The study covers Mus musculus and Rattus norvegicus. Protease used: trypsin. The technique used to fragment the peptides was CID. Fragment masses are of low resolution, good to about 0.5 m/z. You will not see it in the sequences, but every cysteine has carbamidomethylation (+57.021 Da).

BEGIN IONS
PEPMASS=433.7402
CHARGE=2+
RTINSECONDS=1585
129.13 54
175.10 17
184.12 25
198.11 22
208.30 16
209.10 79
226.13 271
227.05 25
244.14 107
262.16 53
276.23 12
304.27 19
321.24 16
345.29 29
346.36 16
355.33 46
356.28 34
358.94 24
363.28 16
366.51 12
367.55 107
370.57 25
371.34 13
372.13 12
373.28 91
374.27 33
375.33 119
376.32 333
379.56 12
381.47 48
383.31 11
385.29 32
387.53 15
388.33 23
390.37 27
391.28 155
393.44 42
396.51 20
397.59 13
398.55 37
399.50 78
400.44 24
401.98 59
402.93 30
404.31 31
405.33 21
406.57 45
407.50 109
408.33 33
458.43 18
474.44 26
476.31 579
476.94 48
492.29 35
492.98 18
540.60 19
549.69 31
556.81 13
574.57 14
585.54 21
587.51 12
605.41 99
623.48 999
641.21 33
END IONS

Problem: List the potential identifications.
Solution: DKFTISR
P(correct): 90%

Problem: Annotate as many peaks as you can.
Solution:
- b2-H2O, 226.13
- b2, 244.14
- y2, 262.16
- y6-H2O²⁺, 367.55
- b3-H2O, 373.28
- y3, 375.33
- y6²⁺, 376.32
- b3, 391.28
- y4, 476.31
- b4, 492.29
- b5, 605.41
- y5, 623.48

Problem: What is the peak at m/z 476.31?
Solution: m/z 476.31 is assigned as y4, that is, the last 4 residues (TISR), charge 1+.